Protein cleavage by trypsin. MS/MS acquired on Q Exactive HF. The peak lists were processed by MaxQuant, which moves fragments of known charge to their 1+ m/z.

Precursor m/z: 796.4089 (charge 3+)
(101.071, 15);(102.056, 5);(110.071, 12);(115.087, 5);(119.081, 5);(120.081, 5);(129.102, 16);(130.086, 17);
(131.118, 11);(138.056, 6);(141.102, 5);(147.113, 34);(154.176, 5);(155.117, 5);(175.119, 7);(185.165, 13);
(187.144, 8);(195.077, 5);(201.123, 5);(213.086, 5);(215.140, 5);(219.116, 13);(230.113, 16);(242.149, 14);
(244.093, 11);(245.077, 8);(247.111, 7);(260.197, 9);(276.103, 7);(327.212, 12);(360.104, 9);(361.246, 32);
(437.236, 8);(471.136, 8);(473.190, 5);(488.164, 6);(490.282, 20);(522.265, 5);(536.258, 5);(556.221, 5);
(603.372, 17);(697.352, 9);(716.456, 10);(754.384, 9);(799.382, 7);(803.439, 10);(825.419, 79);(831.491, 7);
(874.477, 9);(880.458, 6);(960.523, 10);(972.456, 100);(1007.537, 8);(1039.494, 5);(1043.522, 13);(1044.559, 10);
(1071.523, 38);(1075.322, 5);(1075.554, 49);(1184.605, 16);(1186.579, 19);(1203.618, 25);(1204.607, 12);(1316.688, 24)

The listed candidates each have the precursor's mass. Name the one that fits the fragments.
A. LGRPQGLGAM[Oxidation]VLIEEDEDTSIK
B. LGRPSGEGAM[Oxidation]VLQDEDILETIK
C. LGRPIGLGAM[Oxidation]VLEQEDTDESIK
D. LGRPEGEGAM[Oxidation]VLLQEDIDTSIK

B
b and y ions matched: 3 for A, 19 for B, 3 for C and 3 for D.

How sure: very high, 99%
Peak annotations: {"147.113": "y1", "260.197": "y2", "361.246": "y3", "490.282": "y4", "603.372": "y5", "716.456": "y6", "831.491": "y7", "960.523": "y8", "1075.554": "y9", "1203.618": "y10", "1316.688": "y11", "327.212": "b3", "697.352": "b7", "754.384": "b8", "825.419": "b9", "972.456": "b10", "1071.523": "b11", "536.258": "b11++", "1184.605": "b12", "129.102": "y1-H2O", "130.086": "y1-NH3", "1186.579": "y10-NH3", "187.144": "int. TI-CO", "215.140": "int. TI", "219.116": "int. M[Oxidation]V-CO", "242.149": "int. LQ", "244.093": "int. QD", "245.077": "int. DE", "247.111": "int. M[Oxidation]V", "276.103": "int. GAM[Oxidation]", "360.104": "int. DED", "473.190": "int. DEDI", "488.164": "int. QDED", "101.071": "immonium Q", "102.056": "immonium E"}